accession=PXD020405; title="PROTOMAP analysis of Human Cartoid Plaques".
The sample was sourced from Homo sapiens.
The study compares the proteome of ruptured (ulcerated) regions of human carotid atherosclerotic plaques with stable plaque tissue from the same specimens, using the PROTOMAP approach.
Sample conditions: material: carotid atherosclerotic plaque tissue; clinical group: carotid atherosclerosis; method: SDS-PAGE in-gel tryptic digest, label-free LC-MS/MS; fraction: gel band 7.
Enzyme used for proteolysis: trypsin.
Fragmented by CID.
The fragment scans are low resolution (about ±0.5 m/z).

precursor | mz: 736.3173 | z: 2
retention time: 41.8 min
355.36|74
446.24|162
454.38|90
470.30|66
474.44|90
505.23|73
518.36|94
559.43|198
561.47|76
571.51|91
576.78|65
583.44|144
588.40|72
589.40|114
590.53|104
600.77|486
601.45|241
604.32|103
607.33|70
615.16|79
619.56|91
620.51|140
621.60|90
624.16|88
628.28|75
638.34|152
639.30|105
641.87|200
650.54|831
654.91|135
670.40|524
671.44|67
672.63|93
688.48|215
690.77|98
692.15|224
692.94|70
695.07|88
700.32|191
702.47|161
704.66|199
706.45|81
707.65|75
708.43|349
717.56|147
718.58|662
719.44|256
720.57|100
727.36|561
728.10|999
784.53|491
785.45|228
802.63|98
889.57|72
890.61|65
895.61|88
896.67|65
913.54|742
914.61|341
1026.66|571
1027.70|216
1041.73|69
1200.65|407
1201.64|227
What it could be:
* TAVC(+71.04)IENSC(+57.02)M(+15.99)EK (90%)
Explained intensity: 48%
Bond coverage: 7 of 11
Source protein: Periostin (POSTN, Q15063)
Observed mass: 1470.620 Da
Order taken from the database: T1-A2, C9-K12
What each peak is:
y10++ 650.54
y7+ 913.54
y8+ 1026.66
precursor-H2O++ 727.36
y5+ 670.40
y6+ 784.53
y9++ 600.77
y9+ 1200.65
y7+ isotope 914.61
y9+ isotope 1201.64
y8+ isotope 1027.70
b6+ 688.48
b5+ 559.43
b4+ 446.24
y4+ 583.44
b7+ 802.63
b8+ 889.57
y5+ isotope 671.44